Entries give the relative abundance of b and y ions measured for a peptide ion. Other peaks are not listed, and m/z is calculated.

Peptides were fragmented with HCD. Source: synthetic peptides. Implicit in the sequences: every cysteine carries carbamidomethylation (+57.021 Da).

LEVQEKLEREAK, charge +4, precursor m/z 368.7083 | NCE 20
m/z 147.1128, intensity 2, ion y1; m/z 218.1499, intensity 7, ion y2; m/z 243.1339, intensity 11, ion b2; m/z 364.2029, intensity 5, ion b6(2+); m/z 373.2138, intensity 4, ion y6(2+); m/z 377.5436, intensity 3, ion y9(3+); m/z 410.5665, intensity 100, ion y10(3+); m/z 418.8945, intensity 1, ion b10(3+)
m/z 437.2613, intensity 5, ion y7(2+); m/z 442.5735, intensity 2, ion b11(3+); m/z 453.5807, intensity 63, ion y11(3+); m/z 501.7826, intensity 14, ion y8(2+); m/z 565.8118, intensity 21, ion y9(2+); m/z 615.3461, intensity 2, ion y10(2+)

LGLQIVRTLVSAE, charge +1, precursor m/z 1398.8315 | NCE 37
m/z 171.1128, intensity 11, ion b2; m/z 284.1969, intensity 28, ion b3; m/z 405.1980, intensity 2, ion y4; m/z 412.2554, intensity 100, ion b4; m/z 525.3395, intensity 32, ion b5; m/z 624.4079, intensity 13, ion b6; m/z 775.4308, intensity 6, ion y7; m/z 780.5090, intensity 21, ion b7
m/z 874.4993, intensity 6, ion y8; m/z 881.5567, intensity 5, ion b8; m/z 987.5833, intensity 6, ion y9; m/z 994.6407, intensity 6, ion b9; m/z 1093.7092, intensity 5, ion b10; m/z 1115.6418, intensity 3, ion y10; m/z 1180.7412, intensity 5, ion b11; m/z 1251.7783, intensity 7, ion b12

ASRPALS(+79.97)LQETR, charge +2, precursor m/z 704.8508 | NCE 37
m/z 159.0764, intensity 11, ion b2; m/z 175.1190, intensity 46, ion y1; m/z 276.1666, intensity 100, ion y2; m/z 315.1775, intensity 77, ion b3; m/z 405.2092, intensity 5, ion y3; m/z 483.2674, intensity 6, ion b5; m/z 533.2678, intensity 10, ion y4; m/z 596.3515, intensity 11, ion b6
m/z 646.3519, intensity 16, ion y5

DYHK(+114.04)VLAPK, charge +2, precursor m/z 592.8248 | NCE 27
m/z 147.1128, intensity 10, ion y1; m/z 244.1656, intensity 100, ion y2; m/z 315.2027, intensity 40, ion y3; m/z 416.1565, intensity 29, ion b3; m/z 428.2867, intensity 10, ion y4; m/z 453.7796, intensity 88, ion y7(2+); m/z 519.7720, intensity 8, ion b8(2+); m/z 527.3552, intensity 15, ion y5
m/z 535.3113, intensity 38, ion y8(2+); m/z 658.2944, intensity 15, ion b4; m/z 757.3628, intensity 14, ion b5; m/z 769.4930, intensity 34, ion y6; m/z 870.4468, intensity 30, ion b6; m/z 906.5519, intensity 12, ion y7; m/z 941.4839, intensity 79, ion b7

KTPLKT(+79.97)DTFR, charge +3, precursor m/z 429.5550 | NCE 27
m/z 175.1190, intensity 6, ion y1; m/z 230.1499, intensity 10, ion b2; m/z 322.1874, intensity 5, ion y2; m/z 375.2015, intensity 5, ion b6(2+); m/z 423.2350, intensity 19, ion y3; m/z 440.2867, intensity 9, ion b4; m/z 529.2575, intensity 100, ion y8(2+); m/z 538.2620, intensity 26, ion y4
m/z 568.3817, intensity 11, ion b5; m/z 579.7814, intensity 31, ion y9(2+); m/z 719.2760, intensity 2, ion y5; m/z 749.3957, intensity 15, ion b6; m/z 847.3710, intensity 5, ion y6; m/z 960.4550, intensity 3, ion y7

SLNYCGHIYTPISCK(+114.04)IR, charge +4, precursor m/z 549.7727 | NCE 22
m/z 175.1190, intensity 5, ion y1; m/z 201.1234, intensity 27, ion b2; m/z 288.2030, intensity 6, ion y2; m/z 315.1663, intensity 3, ion b3; m/z 345.6894, intensity 3, ion y4(2+); m/z 389.2054, intensity 14, ion y5(2+); m/z 494.2738, intensity 23, ion y7(2+); m/z 520.2768, intensity 1, ion y12(3+)
m/z 530.3409, intensity 6, ion y3; m/z 544.7977, intensity 3, ion y8(2+); m/z 554.7477, intensity 2, ion b9(2+); m/z 573.6204, intensity 6, ion y13(3+); m/z 605.2715, intensity 10, ion b10(2+); m/z 626.3293, intensity 2, ion y9(2+); m/z 627.9748, intensity 22, ion y14(3+); m/z 653.7979, intensity 4, ion b11(2+)
m/z 665.9891, intensity 100, ion y15(3+); m/z 690.3716, intensity 12, ion y4; m/z 703.6838, intensity 2, ion y16(3+); m/z 710.3399, intensity 4, ion b12(2+); m/z 751.4008, intensity 1, ion y11(2+); m/z 753.8559, intensity 1, ion b13(2+); m/z 777.4036, intensity 37, ion y5; m/z 779.9116, intensity 2, ion y12(2+)
m/z 859.9269, intensity 8, ion y13(2+); m/z 890.4877, intensity 3, ion y6; m/z 987.5404, intensity 7, ion y7; m/z 1088.5881, intensity 1, ion y8; m/z 1209.5358, intensity 1, ion b10

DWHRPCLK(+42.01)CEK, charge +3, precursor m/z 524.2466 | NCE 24
m/z 147.1128, intensity 5, ion y1; m/z 298.1404, intensity 6, ion b4(2+); m/z 302.1135, intensity 8, ion b2; m/z 439.1725, intensity 5, ion b3; m/z 488.7332, intensity 6, ion y7(2+); m/z 566.7837, intensity 23, ion y8(2+); m/z 568.2769, intensity 3, ion b8(2+); m/z 595.2736, intensity 4, ion b4
m/z 635.3132, intensity 100, ion y9(2+); m/z 648.2922, intensity 2, ion b9(2+); m/z 712.8135, intensity 7, ion b10(2+); m/z 976.4590, intensity 5, ion y7

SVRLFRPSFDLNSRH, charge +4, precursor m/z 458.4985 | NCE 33
m/z 156.0768, intensity 15, ion y1; m/z 187.1077, intensity 2, ion b2; m/z 200.1086, intensity 4, ion y3(2+); m/z 257.1300, intensity 4, ion y4(2+); m/z 312.1779, intensity 3, ion y2; m/z 313.6721, intensity 5, ion y5(2+); m/z 343.2088, intensity 2, ion b3; m/z 358.1772, intensity 3, ion y9(3+)
m/z 380.2348, intensity 8, ion b6(2+); m/z 399.2099, intensity 20, ion y3; m/z 402.5524, intensity 1, ion b10(3+); m/z 472.2773, intensity 17, ion b8(2+); m/z 513.2528, intensity 25, ion y4; m/z 545.8115, intensity 12, ion b9(2+); m/z 559.3057, intensity 4, ion b14(3+); m/z 603.3250, intensity 100, ion b10(2+)
m/z 626.3369, intensity 2, ion y5; m/z 659.8669, intensity 5, ion b11(2+); m/z 716.8884, intensity 2, ion b12(2+)